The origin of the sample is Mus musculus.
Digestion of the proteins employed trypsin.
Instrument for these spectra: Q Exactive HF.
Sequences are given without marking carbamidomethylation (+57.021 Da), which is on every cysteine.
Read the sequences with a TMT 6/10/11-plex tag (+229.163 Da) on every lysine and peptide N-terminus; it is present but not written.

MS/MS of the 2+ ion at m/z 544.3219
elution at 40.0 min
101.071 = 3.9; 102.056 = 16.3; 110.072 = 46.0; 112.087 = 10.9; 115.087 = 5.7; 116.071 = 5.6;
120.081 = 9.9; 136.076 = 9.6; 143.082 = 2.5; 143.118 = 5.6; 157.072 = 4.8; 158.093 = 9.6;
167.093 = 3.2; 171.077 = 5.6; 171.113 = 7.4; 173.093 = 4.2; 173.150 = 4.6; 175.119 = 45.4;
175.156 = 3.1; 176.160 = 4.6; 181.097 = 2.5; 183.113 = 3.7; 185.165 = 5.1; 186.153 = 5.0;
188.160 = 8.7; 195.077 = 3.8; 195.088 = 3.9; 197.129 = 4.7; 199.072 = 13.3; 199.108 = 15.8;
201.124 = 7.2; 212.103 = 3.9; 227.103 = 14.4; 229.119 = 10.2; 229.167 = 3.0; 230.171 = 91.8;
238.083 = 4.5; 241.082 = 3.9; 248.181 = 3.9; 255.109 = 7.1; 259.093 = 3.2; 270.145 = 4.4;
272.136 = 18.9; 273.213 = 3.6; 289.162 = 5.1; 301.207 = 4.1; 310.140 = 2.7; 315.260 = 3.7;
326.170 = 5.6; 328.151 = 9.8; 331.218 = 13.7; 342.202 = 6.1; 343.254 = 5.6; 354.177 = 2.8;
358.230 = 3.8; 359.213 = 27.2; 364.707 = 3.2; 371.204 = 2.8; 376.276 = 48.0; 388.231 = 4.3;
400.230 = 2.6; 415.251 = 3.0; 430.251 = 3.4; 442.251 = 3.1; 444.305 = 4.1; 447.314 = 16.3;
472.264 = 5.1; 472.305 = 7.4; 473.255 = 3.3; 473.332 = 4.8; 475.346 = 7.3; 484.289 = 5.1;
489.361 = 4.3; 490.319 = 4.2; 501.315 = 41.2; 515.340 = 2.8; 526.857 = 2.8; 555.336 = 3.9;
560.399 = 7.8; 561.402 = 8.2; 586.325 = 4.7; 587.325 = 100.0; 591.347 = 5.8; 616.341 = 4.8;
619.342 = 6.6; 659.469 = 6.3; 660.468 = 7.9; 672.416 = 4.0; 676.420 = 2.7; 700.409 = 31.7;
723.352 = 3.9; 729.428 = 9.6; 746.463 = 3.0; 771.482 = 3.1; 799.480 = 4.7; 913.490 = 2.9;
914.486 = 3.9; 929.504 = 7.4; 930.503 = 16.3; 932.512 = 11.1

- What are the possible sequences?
  EIDLVNR (0.99)

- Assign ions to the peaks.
  587.325 [b3], 230.171 [whole tag], 175.119 [y1], 501.315 [y4], 700.409 [b4], 359.213 [b1], 272.136 [y2-NH3], 102.056 [immonium E], 331.218 [a1], 112.087 [immonium R-NH3], 729.428 [y6], 158.093 [y1-NH3], 342.202 [int(IDL)], 289.162 [y2], 484.289 [y4-NH3], 616.341 [y5], 799.480 [b5], 388.231 [y3], 444.305 [a2], 672.416 [a4], 771.482 [a5], 371.204 [y3-NH3]